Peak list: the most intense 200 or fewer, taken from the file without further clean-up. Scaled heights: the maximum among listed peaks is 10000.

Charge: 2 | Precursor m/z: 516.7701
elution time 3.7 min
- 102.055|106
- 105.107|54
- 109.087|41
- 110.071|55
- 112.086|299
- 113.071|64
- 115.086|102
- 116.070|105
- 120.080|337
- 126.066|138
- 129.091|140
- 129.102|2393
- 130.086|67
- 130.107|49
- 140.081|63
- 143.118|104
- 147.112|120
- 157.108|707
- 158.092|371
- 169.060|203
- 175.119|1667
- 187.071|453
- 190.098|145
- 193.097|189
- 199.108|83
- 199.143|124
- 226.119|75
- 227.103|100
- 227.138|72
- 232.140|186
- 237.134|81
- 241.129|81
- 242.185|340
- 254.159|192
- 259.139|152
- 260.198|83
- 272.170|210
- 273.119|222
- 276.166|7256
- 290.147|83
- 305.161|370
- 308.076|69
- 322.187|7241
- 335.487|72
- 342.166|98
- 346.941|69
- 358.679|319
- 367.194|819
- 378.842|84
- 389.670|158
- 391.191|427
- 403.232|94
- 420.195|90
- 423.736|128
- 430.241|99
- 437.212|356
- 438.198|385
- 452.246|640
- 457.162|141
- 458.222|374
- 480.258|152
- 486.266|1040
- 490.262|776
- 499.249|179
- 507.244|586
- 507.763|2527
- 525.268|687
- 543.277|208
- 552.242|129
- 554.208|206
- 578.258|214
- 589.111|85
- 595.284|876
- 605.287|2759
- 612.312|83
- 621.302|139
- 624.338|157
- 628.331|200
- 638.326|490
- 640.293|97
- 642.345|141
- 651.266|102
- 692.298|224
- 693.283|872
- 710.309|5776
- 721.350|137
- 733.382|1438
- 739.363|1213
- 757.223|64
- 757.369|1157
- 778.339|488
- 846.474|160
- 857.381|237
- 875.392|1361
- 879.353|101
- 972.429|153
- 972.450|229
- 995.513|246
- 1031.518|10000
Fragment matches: y1 +R 175.119, y2 +T 276.166, y3 +D 391.191, y4 +V 490.262, y5 +D 605.287, y6 +K 733.382, y6²⁺ 367.194, y7²⁺ +L 423.736, y8²⁺ +G 452.246, b2 +EG 187.071, b5 +LKD 543.277, b6 +V 642.345, b7 +D 757.369, y1-H2O 157.108, y1-NH3 158.092, y2-NH3 259.139, y6-NH3²⁺ 358.679, b2-H2O 169.060, b5-H2O 525.268, b6-H2O 624.338, b7-H2O 739.363, a1 102.055, precursor-H2O²⁺ 507.763, KDVD internal 458.222, imm R-NH3 112.086
Putative IDs:
1. EGLKDVDTR (0.99)
PTMs: none
Elemental formula: C42H73N13O17
Precursor mass error: +0.9 ppm
Intensity explained: 38%
Observed mass: 1031.526 Da
Stretches of unproven order: none

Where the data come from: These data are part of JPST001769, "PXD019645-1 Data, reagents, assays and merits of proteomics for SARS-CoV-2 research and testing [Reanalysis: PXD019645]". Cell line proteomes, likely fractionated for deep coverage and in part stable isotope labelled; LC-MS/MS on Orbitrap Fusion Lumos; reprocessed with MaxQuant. Digestion was done with trypsin. Instrument for these spectra: Orbitrap Fusion Lumos.